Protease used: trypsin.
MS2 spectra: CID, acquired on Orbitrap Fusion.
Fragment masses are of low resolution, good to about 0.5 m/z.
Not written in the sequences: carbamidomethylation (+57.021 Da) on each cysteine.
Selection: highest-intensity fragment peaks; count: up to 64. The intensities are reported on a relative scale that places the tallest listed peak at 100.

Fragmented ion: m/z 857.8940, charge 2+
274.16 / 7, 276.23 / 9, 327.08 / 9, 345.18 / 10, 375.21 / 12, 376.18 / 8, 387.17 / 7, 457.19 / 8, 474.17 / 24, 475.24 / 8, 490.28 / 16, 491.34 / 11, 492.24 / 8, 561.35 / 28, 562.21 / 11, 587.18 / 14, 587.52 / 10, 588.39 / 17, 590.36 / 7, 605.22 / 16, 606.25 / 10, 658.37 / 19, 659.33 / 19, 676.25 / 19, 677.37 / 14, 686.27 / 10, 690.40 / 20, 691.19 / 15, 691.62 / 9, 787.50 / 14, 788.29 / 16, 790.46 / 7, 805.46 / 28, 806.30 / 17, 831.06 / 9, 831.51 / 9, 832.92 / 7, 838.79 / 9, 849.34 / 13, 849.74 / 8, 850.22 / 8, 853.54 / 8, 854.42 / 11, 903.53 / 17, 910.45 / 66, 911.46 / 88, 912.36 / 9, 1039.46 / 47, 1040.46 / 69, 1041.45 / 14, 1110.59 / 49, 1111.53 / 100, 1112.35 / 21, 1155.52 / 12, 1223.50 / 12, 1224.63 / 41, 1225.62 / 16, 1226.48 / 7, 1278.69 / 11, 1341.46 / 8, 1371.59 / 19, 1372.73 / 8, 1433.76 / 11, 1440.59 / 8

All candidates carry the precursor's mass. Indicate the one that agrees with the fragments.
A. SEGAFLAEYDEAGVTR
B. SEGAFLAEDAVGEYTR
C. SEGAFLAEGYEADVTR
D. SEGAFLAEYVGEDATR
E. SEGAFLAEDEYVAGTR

Choice C, SEGAFLAEGYEADVTR.

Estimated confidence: almost certain
Assignments:
274.16,b3
276.23,y2
327.08,b4-18
345.18,b4
375.21,y3
474.17,b5-18
490.28,y4
492.24,b5
561.35,y5
562.21,y5+i
605.22,b6
658.37,b7-18
676.25,b7
690.40,y6
805.46,b8
806.30,b8+i
853.54,y7
910.45,y8
1039.46,y9
1110.59,y10
1223.50,y11
1225.62,b12
1226.48,b12+i